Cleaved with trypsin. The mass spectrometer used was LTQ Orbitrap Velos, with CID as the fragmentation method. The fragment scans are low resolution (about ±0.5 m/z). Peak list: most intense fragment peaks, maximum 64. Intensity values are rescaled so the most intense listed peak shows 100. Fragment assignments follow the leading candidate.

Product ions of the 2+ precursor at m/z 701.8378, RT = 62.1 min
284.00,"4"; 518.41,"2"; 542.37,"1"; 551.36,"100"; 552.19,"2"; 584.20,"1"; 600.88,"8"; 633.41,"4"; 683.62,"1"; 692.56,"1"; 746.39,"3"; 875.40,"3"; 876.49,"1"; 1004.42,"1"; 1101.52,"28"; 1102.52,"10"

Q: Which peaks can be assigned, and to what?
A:
633.41: y5
746.39: y6
875.40: y7
1101.52: y9
551.36: y9 2+
600.88: y10 2+
284.00: b3-H2O
876.49: y7 iso1
1102.52: y9 iso1

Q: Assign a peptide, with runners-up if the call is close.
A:
* DSVPEELDEITR (confidence 0.99)

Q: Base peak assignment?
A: m/z 551.36 corresponds to y9 2+, i.e. the last 9 residues (PEELDEITR), charge 2+.

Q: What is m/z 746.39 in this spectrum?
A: The ion observed at m/z 746.39 is y6. It represents the last 6 residues (LDEITR), charge 1+.